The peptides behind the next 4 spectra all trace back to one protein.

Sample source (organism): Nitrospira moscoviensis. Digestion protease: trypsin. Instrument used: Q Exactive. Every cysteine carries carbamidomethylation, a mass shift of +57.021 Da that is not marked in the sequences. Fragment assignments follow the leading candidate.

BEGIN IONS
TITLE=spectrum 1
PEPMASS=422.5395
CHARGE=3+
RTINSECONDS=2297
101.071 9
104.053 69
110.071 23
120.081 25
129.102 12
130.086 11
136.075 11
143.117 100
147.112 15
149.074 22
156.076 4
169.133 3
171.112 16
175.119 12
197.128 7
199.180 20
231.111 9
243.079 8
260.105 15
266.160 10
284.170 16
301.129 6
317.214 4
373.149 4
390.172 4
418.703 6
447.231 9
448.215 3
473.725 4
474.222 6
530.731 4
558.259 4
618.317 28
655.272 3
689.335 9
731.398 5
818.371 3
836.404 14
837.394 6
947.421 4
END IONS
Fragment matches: 147.11 (y1 +K) | 284.17 (y2 +H) | 447.23 (y3 +Y) | 689.34 (y5 +NQ) | 836.40 (y6 +F) | 418.70 (y6²⁺) | 171.11 (b2 +GL) | 129.10 (y1-H2O) | 130.09 (y1-NH3) | 266.16 (y2-H2O) | 558.26 (y4-NH3) | 474.22 (y7-NH3²⁺) | 143.12 (a2) | 260.11 (internal-MQ) | 301.13 (internal-YH) | 390.17 (internal-QFN) | 101.07 (imm Q) | 104.05 (imm M) | 110.07 (imm H) | 120.08 (imm F) | 136.08 (imm Y)
Sequence: GLMQFNQYHK
Assignment confidence: very strong

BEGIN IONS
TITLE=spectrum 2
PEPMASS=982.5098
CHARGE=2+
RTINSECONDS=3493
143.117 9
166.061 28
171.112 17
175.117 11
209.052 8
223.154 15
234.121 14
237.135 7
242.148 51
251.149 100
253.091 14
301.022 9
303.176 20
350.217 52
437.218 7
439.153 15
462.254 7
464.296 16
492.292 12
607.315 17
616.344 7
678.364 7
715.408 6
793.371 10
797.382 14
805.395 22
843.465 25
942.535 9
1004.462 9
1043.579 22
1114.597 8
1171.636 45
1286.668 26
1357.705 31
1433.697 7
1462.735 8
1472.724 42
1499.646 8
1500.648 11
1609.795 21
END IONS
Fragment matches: 175.12 (y1 +R) | 303.18 (y2 +Q) | 616.34 (y5 +LAE) | 715.41 (y6 +V) | 843.47 (y8 +GA) | 942.54 (y9 +V) | 1043.58 (y10 +T) | 1171.64 (y12 +GA) | 1286.67 (y13 +D) | 1357.71 (y14 +A) | 1472.72 (y15 +D) | 1609.80 (y16 +H) | 805.40 (y16²⁺) | 171.11 (b2 +AV) | 242.15 (b3 +A) | 492.29 (b5 +LH) | 607.32 (b6 +D) | 678.36 (b7 +A) | 793.37 (b8 +D) | 1004.46 (b11-H2O) | 143.12 (a2) | 464.30 (a5) | 223.15 (internal-LH-CO) | 251.15 (internal-LH) | 253.09 (internal-HD) | 439.15 (internal-HDAD)
Sequence: AVALHDADGATVGAVLAEQR
Assignment confidence: very strong

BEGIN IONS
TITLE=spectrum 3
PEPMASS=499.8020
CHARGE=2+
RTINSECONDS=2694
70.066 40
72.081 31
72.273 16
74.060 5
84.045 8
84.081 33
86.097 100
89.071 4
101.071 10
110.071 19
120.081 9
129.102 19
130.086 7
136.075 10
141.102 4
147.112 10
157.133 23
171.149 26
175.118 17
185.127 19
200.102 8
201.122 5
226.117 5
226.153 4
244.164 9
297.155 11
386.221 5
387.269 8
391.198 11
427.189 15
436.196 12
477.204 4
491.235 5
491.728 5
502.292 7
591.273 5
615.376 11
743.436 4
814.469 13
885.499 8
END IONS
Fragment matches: 175.12 (y1 +R) | 387.27 (y3 +VI) | 502.29 (y4 +D) | 615.38 (y5 +L) | 743.44 (y6 +Q) | 814.47 (y7 +A) | 885.50 (y8 +A) | 185.13 (b2 +IA) | 157.13 (a2) | 200.10 (internal-AQ) | 72.08 (imm V) | 84.05 (imm Q-NH3) | 86.10 (imm L/I) | 101.07 (imm Q)
Sequence: IAAQLDVIR
Assignment confidence: very strong

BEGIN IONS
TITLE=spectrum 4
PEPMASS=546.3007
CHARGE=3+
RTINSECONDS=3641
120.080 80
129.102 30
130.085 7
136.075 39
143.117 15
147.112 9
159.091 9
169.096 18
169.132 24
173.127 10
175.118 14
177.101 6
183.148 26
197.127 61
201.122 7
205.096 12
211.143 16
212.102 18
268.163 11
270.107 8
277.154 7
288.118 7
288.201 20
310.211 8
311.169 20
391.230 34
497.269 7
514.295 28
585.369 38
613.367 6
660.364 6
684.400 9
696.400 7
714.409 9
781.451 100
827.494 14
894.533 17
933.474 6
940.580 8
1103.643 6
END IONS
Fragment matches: 147.11 (y1 +K) | 585.37 (y5) | 714.41 (y6 +E) | 827.49 (y7 +L) | 940.58 (y8 +L) | 1103.64 (y9 +Y) | 205.10 (b2 +FG) | 129.10 (y1-H2O) | 130.09 (y1-NH3) | 696.40 (y6-H2O) | 177.10 (a2) | 270.11 (internal-GET-H2O) | 288.12 (internal-GET) | 311.17 (internal-PNV) | 120.08 (imm F) | 136.08 (imm Y)
Sequence: FGETVYLLEPNVKK
Assignment confidence: very strong
Probably mixed in: VPLPAVPEIR [z=2] - 175.12 (y1) | 197.13 (b2) | 288.20 (y2) | 310.21 (b3) | 514.30 (y4) | 613.37 (y5) | 684.40 (y6) | 781.45 (y7) | 894.53 (y8)

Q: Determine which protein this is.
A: Bifunctional uridylyltransferase/uridylyl-removing enzyme (glnD, A0A0K2GAR8).

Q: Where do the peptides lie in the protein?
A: AVALHDADGATVGAVLAEQR (6-25), FGETVYLLEPNVKK (198-211), GLMQFNQYHK (448-457), IAAQLDVIR (669-677).

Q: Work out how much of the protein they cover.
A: The peptides cover 53 of the 891 residues, i.e. 6%.